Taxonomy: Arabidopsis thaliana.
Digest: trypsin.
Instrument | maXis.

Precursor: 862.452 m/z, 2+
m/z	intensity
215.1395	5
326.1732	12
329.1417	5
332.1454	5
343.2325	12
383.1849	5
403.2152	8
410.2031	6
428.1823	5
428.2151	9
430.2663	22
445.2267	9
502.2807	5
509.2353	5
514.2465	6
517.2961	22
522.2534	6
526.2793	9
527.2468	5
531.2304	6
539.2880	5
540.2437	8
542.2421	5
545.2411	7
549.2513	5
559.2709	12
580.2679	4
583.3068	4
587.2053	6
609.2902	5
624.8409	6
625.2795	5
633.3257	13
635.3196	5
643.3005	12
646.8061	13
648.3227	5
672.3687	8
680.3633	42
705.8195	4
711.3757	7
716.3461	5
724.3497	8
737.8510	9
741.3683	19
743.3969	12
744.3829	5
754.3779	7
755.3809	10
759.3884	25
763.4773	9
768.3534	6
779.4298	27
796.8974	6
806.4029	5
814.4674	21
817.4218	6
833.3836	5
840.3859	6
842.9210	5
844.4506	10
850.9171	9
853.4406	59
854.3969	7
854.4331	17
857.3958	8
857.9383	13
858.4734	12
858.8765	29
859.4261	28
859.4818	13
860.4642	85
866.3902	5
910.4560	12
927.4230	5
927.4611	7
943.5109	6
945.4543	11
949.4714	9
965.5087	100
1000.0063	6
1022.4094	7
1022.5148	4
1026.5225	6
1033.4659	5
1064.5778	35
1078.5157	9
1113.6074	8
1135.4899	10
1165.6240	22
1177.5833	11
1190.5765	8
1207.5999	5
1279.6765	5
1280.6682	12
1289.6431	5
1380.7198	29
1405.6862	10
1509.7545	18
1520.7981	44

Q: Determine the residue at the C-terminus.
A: The residue is lysine (K).

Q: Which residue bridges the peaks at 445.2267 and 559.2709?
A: They sit 114.0442 apart, and that matches asparagine (N) (residue mass 114.0429).

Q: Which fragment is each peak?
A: 343.2325 y3 +PVK, 430.2663 y4 +S, 517.2961 y5 +S, 680.3633 y6 +Y, 779.4298 y7 +V, 965.5087 y8 +W, 1064.5778 y9 +V, 1165.6240 y10 +T, 1279.6765 y11 +N, 1380.7198 y12 +T, 1509.7545 y13 +E, 755.3809 y13++, 215.1395 b2 +LT, 445.2267 b4 +ET, 559.2709 b5 +N, 759.3884 b7 +TV, 945.4543 b8 +W, 1207.5999 b10 +VY, 796.8974 y14-H2O++, 326.1732 b3-H2O, 542.2421 b5-NH3, 643.3005 b6-NH3, 741.3683 b7-H2O, 927.4611 b8-H2O, 1026.5225 b9-H2O, 1190.5765 b10-NH3, 853.4406 parent-H2O++, 332.1454 int TET

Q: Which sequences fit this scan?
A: LTETNTVWVYSSPVK
Probability correct: 99%
Other contenders: none close

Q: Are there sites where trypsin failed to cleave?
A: Zero.

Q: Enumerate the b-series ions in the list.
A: b2, b4, b5, b7, b8 and b10.

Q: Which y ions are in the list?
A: y3, y4, y5, y6, y7, y8, y9, y10, y11, y12 and y13.

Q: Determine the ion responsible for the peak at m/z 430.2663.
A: At m/z 430.2663: y4, corresponding to the last 4 residues (SPVK), charge 1+.